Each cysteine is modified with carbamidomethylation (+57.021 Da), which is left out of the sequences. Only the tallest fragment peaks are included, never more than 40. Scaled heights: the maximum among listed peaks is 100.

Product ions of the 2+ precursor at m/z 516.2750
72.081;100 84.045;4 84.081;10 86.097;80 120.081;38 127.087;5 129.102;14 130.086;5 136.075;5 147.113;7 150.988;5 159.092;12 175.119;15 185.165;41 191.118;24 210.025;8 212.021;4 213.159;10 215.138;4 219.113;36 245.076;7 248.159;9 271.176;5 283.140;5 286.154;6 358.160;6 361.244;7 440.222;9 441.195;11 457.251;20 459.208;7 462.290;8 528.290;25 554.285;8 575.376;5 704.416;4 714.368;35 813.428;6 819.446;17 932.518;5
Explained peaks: 175.119 is y1, 457.251 is y4, 528.290 is y5, 714.368 is y6, 813.428 is y7, 219.113 is b2, 440.222 is y4-NH3, 191.118 is a2, 283.140 is int. APN, 286.154 is int. VW, 72.081 is immonium V, 120.081 is immonium F, 159.092 is immonium W
Call: FAVWAPNAR 0.99
Modified residues: none
Chemical formula: C49H70N14O11
Mass error: +0.6 ppm
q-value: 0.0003

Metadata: Proteins were subjected to digestion with trypsin. How were the spectra acquired? On Q Exactive, using HCD.